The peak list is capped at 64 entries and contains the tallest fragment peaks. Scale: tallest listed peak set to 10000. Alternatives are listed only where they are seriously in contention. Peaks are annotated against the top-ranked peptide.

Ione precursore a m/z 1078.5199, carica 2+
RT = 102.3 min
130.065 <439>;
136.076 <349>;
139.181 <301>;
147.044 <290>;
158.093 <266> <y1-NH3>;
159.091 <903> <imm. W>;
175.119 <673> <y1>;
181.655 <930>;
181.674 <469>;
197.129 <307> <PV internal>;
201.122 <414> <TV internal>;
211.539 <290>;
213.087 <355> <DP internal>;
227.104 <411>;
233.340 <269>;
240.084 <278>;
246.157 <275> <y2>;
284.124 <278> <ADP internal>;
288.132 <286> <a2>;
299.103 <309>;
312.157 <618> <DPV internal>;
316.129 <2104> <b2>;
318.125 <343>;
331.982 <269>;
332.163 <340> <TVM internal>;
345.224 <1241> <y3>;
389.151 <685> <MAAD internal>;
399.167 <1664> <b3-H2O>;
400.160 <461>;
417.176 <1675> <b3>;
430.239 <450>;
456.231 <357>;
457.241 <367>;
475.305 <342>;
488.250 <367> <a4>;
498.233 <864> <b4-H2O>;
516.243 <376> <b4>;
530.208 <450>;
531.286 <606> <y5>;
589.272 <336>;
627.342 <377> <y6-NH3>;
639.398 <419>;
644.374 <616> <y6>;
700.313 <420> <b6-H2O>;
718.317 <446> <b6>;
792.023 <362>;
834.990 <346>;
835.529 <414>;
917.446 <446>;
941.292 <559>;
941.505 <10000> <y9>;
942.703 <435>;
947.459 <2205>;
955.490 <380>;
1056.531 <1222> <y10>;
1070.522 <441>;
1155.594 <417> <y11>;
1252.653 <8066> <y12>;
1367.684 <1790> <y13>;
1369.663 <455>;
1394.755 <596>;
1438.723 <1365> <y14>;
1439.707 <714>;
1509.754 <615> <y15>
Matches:
1) WETVMAADPVDPAELADVAR (99%)
PTMs: none; Chemical formula: C94H146N24O32S; Precursor mass error: -0.1 ppm; Cleavages seen: 15 of 19; Protein's organism: Mycobacterium tuberculosis; Order not shown by the fragments: W1-E2, P12-E14, A16-D17

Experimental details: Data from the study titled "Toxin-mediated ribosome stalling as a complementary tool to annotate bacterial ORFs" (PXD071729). Organism: Mycobacterium tuberculosis H37Rv. Proteins were subjected to digestion with trypsin. MS instrument: Orbitrap Eclipse.